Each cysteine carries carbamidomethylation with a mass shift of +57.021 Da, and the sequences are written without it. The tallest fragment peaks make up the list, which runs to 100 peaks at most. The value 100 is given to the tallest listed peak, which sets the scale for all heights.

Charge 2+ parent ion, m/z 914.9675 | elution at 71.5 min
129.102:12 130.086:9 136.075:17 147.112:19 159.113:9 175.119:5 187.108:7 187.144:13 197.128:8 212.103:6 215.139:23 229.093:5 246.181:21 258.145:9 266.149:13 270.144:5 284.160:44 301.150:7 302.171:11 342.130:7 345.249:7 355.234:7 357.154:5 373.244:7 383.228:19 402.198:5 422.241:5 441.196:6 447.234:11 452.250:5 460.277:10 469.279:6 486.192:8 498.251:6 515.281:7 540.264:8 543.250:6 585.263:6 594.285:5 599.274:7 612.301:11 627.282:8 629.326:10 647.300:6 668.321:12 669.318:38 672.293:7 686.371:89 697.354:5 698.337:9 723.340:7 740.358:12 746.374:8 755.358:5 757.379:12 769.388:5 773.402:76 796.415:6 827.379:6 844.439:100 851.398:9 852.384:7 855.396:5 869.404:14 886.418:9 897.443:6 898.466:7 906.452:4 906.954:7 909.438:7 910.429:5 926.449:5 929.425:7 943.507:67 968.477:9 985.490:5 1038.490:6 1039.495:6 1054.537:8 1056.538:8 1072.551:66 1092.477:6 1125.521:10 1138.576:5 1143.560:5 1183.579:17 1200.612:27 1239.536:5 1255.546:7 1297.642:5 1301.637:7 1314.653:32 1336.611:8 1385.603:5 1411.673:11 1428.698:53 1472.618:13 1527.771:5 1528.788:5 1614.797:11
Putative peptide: ITSVNNQEVASPEDVVK - very strong, 99%
Precursor error: -0.5 ppm
Bonds covered: 14 of 16
Protein: Probable periplasmic serine endoprotease DegP-like (degP1, Q1MJC5)
Protein's organism: Rhizobium johnstonii
Peak assignments: 844.439 -> y8+; 686.371 -> y6+; 773.402 -> y7+; 943.507 -> y9+; 1072.551 -> y10+; 1428.698 -> y13+; 284.160 -> b3-H2O+; 1314.653 -> y12+; 1200.612 -> y11+; 215.139 -> b2+; 246.181 -> y2+; 147.112 -> y1+; 383.228 -> b4-H2O+; 1183.579 -> y11-NH3+; 869.404 -> b8-NH3+; 187.144 -> a2+; 740.358 -> b7-NH3+; 129.102 -> y1-H2O+; 757.379 -> b7+; 1411.673 -> y13-NH3+; 1614.797 -> y15+; 302.171 -> b3+; 612.301 -> b6-NH3+; 460.277 -> y4+; 629.326 -> b6+; 968.477 -> b9-NH3+; 159.113 -> SV-CO internal; 130.086 -> y1-NH3+; 258.145 -> VAS internal; 886.418 -> b8+; 197.128 -> b2-H2O+; 540.264 -> PEDVV internal; 486.192 -> NNQE internal; 1054.537 -> y10-H2O+; 1056.538 -> b10+; 515.281 -> b5+; 345.249 -> y3+; 906.954 -> prec-NH3++ isotope; 342.130 -> PED internal; 301.150 -> SVN internal; 187.108 -> SV internal; 441.196 -> PEDV internal; 498.251 -> b5-NH3+; 1039.495 -> b10-NH3+; 1528.788 -> y14+ isotope; 229.093 -> NN internal; 402.198 -> TSVN internal; 357.154 -> NNQ internal; 1143.560 -> b11+; 985.490 -> b9+; 1527.771 -> y14+; 906.452 -> prec-NH3++

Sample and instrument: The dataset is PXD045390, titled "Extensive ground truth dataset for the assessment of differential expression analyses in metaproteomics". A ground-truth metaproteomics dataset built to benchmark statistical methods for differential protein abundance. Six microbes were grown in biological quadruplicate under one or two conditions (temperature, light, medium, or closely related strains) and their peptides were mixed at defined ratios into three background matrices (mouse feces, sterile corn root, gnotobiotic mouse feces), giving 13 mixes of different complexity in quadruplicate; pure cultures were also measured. enzyme=trypsin. Mass spectrometer: Orbitrap Exploris 480. Fragmentation method: HCD.